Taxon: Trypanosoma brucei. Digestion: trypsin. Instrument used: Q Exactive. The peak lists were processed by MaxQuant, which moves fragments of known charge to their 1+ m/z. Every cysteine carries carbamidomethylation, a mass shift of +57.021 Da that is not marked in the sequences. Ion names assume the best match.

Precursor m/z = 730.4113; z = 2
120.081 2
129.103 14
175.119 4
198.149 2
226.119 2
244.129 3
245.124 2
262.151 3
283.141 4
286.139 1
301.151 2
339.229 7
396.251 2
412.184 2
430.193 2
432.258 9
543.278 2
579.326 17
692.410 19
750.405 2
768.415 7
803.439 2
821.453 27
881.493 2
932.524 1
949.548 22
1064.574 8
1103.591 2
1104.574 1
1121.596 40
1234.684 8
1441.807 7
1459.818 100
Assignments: 768.415 (y6); 692.410 (b6); 821.453 (b7 +E); 129.103 (y1-H2O); 750.405 (y6-H2O); 803.439 (b7-H2O); 1459.818 (prec)
Matches:
- KLHEIAEQAHRK | low
- KLHEAIEQAHRK | very low
Two adjacent residues could be the other way round.
Observed mass: 1458.808 Da